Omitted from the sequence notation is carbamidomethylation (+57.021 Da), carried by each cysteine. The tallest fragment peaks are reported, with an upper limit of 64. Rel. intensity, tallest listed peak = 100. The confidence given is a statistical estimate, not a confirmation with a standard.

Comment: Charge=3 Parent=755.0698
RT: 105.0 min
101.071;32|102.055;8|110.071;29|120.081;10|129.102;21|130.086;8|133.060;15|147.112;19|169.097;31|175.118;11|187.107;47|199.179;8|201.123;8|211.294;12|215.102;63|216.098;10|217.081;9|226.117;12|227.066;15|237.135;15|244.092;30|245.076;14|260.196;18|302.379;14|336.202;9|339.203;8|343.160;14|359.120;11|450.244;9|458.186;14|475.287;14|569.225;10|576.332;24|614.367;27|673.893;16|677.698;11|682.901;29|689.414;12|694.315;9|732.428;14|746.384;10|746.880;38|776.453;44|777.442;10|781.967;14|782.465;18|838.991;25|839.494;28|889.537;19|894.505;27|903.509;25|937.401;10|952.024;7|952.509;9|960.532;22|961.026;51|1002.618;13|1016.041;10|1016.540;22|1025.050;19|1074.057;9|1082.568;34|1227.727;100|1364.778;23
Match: VDQDQN[+0.9840]VVHPQLLSLTSQLK (0.50) or VDQDQ[+0.9840]NVVHPQLLSLTSQLK (0.45)
Observed mass: 2262.188 Da
What each peak is under the best match:
101.071 → imm(Q)
110.071 → imm(H)
129.102 → y1-H2O+
130.086 → y1-NH3+
147.112 → y1+
187.107 → a2+
201.123 → internal LS
215.102 → b2+
216.098 → internal SQ
226.117 → internal PQ
237.135 → internal VH
244.092 → internal DQ
260.196 → y2+
336.202 → y6-H2O++
339.203 → internal PQL
343.160 → b3+
359.120 → internal DQD
458.186 → b4+
475.287 → y4+
569.225 → b5-NH3+
576.332 → y5+
614.367 → y11++
673.893 → y12-H2O++
682.901 → y12++
689.414 → y6+
732.428 → y13++
776.453 → y7+
781.967 → y14++
782.465 → y14++ M+1
889.537 → y8+
894.505 → y16-H2O++
903.509 → y16++
952.024 → y17-H2O++
952.509 → y17-NH3++
961.026 → y17++
1002.618 → y9+
1016.041 → y18-H2O++
1016.540 → y18-NH3++
1025.050 → y18++
1074.057 → y19-NH3++
1082.568 → y19++
1227.727 → y11+
1364.778 → y12+

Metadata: Organisms in this study: Mus musculus and Rattus norvegicus. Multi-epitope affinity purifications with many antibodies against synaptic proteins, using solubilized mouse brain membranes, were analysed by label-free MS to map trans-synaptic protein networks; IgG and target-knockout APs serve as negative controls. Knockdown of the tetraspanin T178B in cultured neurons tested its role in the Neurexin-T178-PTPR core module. Conditions of this sample: material: brain membrane fraction; treatment: none (input membranes); method: Q Exactive HF-X, HCD top25. Digestion protease: trypsin. Fragmentation used: HCD.